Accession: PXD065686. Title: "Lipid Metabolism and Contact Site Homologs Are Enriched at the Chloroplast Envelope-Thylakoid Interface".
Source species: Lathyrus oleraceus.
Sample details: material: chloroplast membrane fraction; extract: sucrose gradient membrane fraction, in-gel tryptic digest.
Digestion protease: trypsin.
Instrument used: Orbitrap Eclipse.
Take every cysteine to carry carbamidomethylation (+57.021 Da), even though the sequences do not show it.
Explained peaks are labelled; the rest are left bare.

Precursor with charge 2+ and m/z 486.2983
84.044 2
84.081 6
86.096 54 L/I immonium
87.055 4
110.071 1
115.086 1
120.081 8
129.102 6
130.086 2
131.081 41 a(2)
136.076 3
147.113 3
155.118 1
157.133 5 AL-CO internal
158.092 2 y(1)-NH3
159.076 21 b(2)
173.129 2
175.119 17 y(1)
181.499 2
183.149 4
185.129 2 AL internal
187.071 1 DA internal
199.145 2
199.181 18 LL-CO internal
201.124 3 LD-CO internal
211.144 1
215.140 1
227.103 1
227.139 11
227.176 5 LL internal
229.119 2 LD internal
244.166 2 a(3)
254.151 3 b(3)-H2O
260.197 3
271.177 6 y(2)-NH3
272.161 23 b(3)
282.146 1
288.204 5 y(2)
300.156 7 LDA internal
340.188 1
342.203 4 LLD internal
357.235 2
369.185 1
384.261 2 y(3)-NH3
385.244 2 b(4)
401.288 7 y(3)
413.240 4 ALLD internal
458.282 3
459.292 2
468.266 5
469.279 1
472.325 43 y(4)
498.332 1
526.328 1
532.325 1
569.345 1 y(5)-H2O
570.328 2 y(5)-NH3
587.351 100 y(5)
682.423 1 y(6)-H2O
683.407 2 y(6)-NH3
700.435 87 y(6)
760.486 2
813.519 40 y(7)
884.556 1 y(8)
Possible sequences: {"SALLDALLR": 0.99}
Modified residues: none
Elemental formula: C43H78N12O13
Calculated monoisotopic mass: 970.5811 Da
Matched intensity: 86%
Bond coverage: 8 of 8
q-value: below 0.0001
Taxon: Pisum sativum
Neutral mass: 970.582 Da
Order taken from the database: none